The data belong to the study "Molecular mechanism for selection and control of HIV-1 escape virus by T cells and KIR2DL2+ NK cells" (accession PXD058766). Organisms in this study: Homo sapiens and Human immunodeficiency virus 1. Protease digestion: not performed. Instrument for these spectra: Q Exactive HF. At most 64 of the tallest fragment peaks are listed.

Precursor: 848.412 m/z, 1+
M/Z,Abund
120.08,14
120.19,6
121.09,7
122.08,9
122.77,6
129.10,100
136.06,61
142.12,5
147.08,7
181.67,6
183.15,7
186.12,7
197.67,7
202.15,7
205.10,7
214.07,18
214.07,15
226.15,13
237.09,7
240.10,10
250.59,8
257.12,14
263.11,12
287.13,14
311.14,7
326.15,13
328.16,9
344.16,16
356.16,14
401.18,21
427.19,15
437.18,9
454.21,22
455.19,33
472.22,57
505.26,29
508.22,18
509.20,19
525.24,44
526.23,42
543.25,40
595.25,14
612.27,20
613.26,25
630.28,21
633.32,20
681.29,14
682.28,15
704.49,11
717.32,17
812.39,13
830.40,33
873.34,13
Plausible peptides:
1. NTQGAASSL | 99%
Calculated mass: 847.4036 Da; Bond coverage: 7 of 8; Taxon: Homo sapiens; Observed mass: 847.405 Da; Residues whose order the peaks leave open: N1-T2
Ion assignments:
- 505.26: y6
- 633.32: y7
- 344.16: b3
- 401.18: b4
- 472.22: b5
- 543.25: b6
- 630.28: b7
- 717.32: b8
- 454.21: b5-H2O
- 455.19: b5-NH3
- 525.24: b6-H2O
- 526.23: b6-NH3
- 612.27: b7-H2O
- 613.26: b7-NH3
- 830.40: precursor-H2O
- 257.12: internal-QGA
- 287.13: internal-TQG
- 328.16: internal-QGAA